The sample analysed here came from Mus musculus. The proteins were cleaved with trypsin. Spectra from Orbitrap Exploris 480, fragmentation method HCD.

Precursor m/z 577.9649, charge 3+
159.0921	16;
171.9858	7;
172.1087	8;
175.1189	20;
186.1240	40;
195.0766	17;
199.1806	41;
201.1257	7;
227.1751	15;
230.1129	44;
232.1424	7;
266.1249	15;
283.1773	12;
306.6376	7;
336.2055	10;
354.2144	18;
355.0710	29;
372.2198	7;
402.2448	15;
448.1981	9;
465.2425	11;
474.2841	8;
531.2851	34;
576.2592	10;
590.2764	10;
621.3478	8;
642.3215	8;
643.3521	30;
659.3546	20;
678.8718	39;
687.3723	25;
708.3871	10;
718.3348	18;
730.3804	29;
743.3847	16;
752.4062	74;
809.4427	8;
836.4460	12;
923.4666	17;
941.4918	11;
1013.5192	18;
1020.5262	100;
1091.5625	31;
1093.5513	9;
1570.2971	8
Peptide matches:
#1 TQEPGKAPSQSFLWR, probability 99%
Calculated monoisotopic mass: 1730.8740 Da | Bonds covered: 10 of 14 | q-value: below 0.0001 | Source protein: C-type lectin domain family 10 member A (Clec10a, P49300) | Species: Mus musculus | Order not shown by the fragments: T1-Q2, P4-K6, L13-W14
Fragment matches: {"1020.5262": "y8", "230.1129": "b2", "1091.5625": "y9", "687.3723": "y12(2+)", "175.1189": "y1", "354.2144": "int PGKA", "923.4666": "y7", "159.0921": "Imm-W", "743.3847": "y13-17(2+)", "283.1773": "int PGK", "836.4460": "y6", "708.3871": "y5", "621.3478": "y4", "474.2841": "y3"}